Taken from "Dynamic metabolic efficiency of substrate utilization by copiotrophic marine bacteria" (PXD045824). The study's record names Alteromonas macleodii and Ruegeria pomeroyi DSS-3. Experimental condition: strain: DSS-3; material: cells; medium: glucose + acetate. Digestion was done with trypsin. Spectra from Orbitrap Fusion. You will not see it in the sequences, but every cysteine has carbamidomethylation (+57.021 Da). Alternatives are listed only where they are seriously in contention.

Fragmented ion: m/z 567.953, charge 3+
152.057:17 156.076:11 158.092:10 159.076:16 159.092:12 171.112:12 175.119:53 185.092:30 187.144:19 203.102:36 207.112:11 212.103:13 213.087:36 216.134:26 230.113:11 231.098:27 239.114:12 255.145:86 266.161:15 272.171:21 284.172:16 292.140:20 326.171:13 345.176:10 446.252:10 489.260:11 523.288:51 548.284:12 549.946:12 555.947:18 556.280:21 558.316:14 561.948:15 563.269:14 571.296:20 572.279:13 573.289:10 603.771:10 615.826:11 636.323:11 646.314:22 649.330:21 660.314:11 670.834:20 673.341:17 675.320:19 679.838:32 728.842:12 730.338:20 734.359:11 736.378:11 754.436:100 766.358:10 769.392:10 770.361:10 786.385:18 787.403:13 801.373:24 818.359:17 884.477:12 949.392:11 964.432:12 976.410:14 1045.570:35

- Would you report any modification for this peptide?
  No modification to report.

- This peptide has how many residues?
  Residues: 14.

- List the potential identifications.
  ETISKEVEHTYTHK
Assignment confidence: confident

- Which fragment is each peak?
  a2 (203.102); b2-H2O (213.087); y11++ (679.838); b2 (231.098); y5 (649.330); y11-H2O++ (670.834); y6 (786.385); y2 (284.172); y2-H2O (266.161); p-H2O+++ (561.948); y9-H2O++ (563.269); y9++ (572.279); b3-H2O (326.171); y4 (548.284); y10++ (636.323); y12++ (736.378); SKE internal (345.176)
Probable co-eluting peptide: GATEDGQPGHPVVFHR/3 at m/z 568.61, with y1 (175.119); b3 (230.113); y4 (558.316); y6 (754.436); y9 (1045.570)